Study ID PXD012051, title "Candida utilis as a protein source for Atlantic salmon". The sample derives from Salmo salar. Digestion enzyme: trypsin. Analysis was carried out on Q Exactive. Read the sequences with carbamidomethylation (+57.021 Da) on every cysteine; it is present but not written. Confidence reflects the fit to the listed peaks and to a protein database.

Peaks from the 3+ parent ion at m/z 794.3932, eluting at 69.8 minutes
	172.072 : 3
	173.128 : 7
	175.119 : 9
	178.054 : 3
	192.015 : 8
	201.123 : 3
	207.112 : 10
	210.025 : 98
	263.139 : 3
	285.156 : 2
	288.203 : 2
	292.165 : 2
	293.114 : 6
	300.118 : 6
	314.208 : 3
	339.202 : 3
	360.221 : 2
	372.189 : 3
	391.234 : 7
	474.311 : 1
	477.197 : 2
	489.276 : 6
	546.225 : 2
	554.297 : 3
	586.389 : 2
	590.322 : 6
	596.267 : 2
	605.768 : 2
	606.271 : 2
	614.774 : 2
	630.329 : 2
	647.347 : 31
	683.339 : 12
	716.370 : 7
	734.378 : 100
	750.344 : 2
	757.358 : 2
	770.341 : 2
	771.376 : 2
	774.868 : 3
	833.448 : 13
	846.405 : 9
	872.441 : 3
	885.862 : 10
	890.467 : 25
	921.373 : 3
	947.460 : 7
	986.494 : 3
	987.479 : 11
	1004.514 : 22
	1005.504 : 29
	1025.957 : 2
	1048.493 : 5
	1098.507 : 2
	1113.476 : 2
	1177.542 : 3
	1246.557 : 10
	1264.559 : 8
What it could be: {"KYVYEYTTESINGVSGTSNLR": "99%"}
Intensity explained: 62% | Bond coverage: 18 of 20 | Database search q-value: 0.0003 | Protein: Apolipoprotein B-100 (apoba, A0A1S3SQ44) | Protein positions: 43-63 | Neutral mass: 2380.158 Da | Stretches of unproven order: K1-Y2, S18-N19
Matched peaks: 172.072 (int NG), 173.128 (int SI-CO), 175.119 (y_1), 201.123 (int SI), 263.139 (int YV), 285.156 (int ING), 288.203 (y_2), 292.165 (b_2), 293.114 (int YE), 372.189 (int SING), 391.234 (b_3), 489.276 (y_4), 554.297 (b_4), 590.322 (y_5), 630.329 (y_6-NH3), 647.347 (y_6), 683.339 (b_5), 716.370 (y_7-H2O), 734.378 (y_7), 774.868 (b_13 2+), 833.448 (y_8), 846.405 (b_6), 890.467 (y_9), 947.460 (b_7), 986.494 (y_10-H2O), 987.479 (y_10-NH3), 1004.514 (y_10), 1048.493 (b_8), 1177.542 (b_9), 1246.557 (b_10-H2O), 1264.559 (b_10)